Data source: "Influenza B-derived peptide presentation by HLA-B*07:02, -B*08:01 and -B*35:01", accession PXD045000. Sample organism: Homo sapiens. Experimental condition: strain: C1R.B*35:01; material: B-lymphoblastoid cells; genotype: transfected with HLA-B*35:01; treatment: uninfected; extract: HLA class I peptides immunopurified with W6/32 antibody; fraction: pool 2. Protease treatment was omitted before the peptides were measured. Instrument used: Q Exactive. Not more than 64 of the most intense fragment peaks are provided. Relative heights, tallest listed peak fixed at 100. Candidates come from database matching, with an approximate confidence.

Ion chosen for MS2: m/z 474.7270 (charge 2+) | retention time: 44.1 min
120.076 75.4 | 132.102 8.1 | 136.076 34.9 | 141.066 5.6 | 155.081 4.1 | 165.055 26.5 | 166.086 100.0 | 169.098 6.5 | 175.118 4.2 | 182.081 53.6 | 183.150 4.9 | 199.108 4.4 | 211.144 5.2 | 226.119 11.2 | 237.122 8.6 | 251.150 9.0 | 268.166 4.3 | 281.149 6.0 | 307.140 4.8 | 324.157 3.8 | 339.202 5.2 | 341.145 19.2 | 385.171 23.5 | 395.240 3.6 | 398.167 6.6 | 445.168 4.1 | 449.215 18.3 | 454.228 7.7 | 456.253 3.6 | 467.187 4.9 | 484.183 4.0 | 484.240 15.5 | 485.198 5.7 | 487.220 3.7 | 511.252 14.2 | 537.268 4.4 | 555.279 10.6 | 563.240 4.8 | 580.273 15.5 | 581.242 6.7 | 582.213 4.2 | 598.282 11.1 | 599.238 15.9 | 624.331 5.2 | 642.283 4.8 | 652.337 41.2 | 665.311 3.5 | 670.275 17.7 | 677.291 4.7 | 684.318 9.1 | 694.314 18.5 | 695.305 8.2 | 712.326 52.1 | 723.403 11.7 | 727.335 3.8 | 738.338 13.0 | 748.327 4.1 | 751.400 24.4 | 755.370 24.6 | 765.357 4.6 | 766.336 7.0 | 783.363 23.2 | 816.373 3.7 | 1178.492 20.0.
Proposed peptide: LPQDGSNAF 98%
Modified residues: none
Molecular formula: C41H61N11O15
Error: +4.8 ppm
Explained intensity: 40%
Bond coverage: 7 of 8
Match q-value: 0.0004
From protein: Cyclin-T1 (CCNT1, O60563)
Measured neutral mass: 947.439 Da
Matched peaks:
y1: 166.086
a2: 183.150
b2: 211.144
y2: 237.122
b3: 339.202
PQD internal: 341.145
PQDG internal: 398.167
b4: 454.228
PQDGS internal: 485.198
b5: 511.252
b6-H2O: 580.273
b6: 598.282
PQDGSN internal: 599.238
b7-H2O: 694.314
b7-NH3: 695.305
b7: 712.326
a8: 755.370
b8-H2O: 765.357
b8-NH3: 766.336
b8: 783.363